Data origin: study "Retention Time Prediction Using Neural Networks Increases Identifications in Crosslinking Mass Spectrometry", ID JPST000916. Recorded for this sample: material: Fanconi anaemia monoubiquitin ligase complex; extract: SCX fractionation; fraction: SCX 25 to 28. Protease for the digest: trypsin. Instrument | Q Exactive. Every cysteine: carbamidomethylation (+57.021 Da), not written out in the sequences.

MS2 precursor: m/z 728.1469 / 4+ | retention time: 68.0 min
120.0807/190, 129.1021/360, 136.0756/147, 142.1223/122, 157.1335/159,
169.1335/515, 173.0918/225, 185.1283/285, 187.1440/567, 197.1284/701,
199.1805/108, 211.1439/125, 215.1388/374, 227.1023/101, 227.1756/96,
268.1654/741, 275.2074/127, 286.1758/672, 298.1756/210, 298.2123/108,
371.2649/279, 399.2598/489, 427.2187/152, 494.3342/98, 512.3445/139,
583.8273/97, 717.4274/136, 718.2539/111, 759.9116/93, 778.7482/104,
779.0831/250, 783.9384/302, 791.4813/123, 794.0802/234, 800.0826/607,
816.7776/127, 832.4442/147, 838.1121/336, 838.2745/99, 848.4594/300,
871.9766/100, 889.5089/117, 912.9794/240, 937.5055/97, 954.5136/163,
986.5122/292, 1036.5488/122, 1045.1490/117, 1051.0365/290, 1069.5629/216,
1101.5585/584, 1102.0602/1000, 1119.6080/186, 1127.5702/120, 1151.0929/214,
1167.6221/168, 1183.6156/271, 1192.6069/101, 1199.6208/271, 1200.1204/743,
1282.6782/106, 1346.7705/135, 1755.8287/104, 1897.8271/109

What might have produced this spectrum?
ITAILPVTEFEEGVKVFM[Oxidation]ATANGTVKK
Match confidence: secure

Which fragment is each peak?
y20++ isotope 1102.0602
y22++ isotope 1200.1204
b3-H2O+ 268.1654
b2-H2O+ 197.1284
b3+ 286.1758
y22+++ 800.0826
y20++ 1101.5585
a2+ 187.1440
b4+ 399.2598
b2+ 215.1388
y1-H2O+ 129.1021
y15++ 783.9384
y16++ 848.4594
y18++ 986.5122
y19++ 1051.0365
int AI 185.1283
a4+ 371.2649
y11+ 1183.6156
y22++ 1199.6208
y17++ 912.9794
int TA 173.0918
y20-CH4SO++ 1069.5629
y21++ 1151.0929
int PVT 298.1756
immonium F 120.0807
y11-CH4SO+ 1119.6080
y22-CH4SO++ 1167.6221
y18-CH4SO++ 954.5136
int AI-CO 157.1335
int PVTE 427.2187
b5+ 512.3445
y7+ 717.4274
y13-CH4SO+ 1346.7705
y2+ 275.2074
int LP 211.1439
y10+ 1036.5488
y9+ 889.5089
int IL-CO 199.1805
int AIL 298.2123
y12+ 1282.6782
b5-H2O+ 494.3342
int IL 227.1756

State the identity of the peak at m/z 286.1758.
The peak at m/z 286.1758 belongs to b3+, i.e. the first 3 residues (ITA), charge 1+.

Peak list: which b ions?
b2, b3, b4 and b5.